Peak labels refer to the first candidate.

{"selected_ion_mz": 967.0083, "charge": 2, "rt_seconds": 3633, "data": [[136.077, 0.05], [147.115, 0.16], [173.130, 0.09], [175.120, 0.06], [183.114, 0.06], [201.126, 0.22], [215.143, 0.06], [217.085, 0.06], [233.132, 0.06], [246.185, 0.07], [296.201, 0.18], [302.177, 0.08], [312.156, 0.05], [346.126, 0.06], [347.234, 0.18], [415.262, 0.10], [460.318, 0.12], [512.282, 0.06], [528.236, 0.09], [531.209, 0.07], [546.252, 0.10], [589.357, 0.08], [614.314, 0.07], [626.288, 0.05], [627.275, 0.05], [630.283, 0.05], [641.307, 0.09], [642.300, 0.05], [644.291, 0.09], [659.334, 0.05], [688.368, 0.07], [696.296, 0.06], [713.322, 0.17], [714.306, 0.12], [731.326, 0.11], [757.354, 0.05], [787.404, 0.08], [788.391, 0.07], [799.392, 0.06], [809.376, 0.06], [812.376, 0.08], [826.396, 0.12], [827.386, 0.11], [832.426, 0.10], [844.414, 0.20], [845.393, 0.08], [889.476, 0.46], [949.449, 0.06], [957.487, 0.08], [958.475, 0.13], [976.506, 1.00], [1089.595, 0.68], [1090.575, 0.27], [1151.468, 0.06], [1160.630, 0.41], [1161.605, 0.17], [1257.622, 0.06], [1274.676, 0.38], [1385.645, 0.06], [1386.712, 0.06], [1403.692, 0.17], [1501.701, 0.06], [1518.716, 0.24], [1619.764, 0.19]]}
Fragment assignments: {"y1": 147.115, "y2": 246.185, "y3": 347.234, "y4": 460.318, "y5": 589.357, "y8": 889.476, "y9": 976.506, "y10": 1089.595, "y11": 1160.630, "y12": 1274.676, "b2": 201.126, "b4": 415.262, "b6": 659.334, "b8": 844.414, "b2-H2O": 183.114, "b3-H2O": 296.201, "b5-H2O": 512.282, "b8-H2O": 826.396, "b8-NH3": 827.386, "a2": 173.130, "internal-LT": 215.143, "internal-TD": 217.085, "internal-SLT": 302.177, "internal-TDE": 346.126}
Peptide: ISLTDENALSGNEELTVK (prob. 99%)
Mods: none
Formula: C81H137N21O33
Mass error: +17.2 ppm
Matched intensity: 58%
Cleavages seen: 12 of 17
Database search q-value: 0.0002
Protein's organism: Homo sapiens
Measured neutral mass: 1932.002 Da

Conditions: The sample originates from Homo sapiens. The sample: strain: HK-2; material: cells. Protein digestion was performed with trypsin. Note that the data were acquired on Q Exactive with HCD fragmentation.